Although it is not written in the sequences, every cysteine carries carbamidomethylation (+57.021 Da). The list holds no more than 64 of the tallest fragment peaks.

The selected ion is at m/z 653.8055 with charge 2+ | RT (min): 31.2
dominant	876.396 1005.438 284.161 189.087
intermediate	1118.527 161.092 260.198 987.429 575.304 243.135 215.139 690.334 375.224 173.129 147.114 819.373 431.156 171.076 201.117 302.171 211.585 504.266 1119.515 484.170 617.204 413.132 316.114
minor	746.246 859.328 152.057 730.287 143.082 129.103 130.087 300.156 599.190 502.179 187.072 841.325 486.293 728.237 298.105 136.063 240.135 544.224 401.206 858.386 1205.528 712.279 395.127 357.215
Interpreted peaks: 147.114 = y1; 260.198 = y2; 375.224 = y3; 504.266 = y4; 575.304 = y5; 690.334 = y6; 819.373 = y7; 876.396 = y8; 1005.438 = y9; 1118.527 = y10; 189.087 = b2; 302.171 = b3; 129.103 = y1-H2O; 130.087 = y1-NH3; 357.215 = y3-H2O; 858.386 = y8-H2O; 987.429 = y9-H2O; 171.076 = b2-H2O; 284.161 = b3-H2O; 161.092 = a2; 187.072 = int(EG); 215.139 = int(LE-CO); 243.135 = int(LE); 298.105 = int(EGE-H2O); 300.156 = int(LEG); 316.114 = int(EGE)
Leading candidate: TSLEGEDAEDIK
Match probability: 0.99
Could also be: -
PTMs: none
Calculated monoisotopic mass: 1305.5936 Da
Precursor mass error: +2.2 ppm
Explained intensity: 78%
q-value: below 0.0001
Source protein: Chaperone protein DnaK (dnaK, Q57AD7)
Position in protein: 569-580
Taxon: Brucella abortus
Observed mass: 1305.596 Da
Order not fixed by the main ion series: T1-S2

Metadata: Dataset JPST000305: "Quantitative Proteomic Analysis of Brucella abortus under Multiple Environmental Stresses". The material is from Brucella abortus. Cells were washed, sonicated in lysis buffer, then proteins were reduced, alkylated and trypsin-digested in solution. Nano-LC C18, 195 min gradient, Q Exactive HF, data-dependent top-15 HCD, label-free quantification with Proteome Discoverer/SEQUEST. Sample conditions: strain: 104-M; material: cells. Cleaved with trypsin.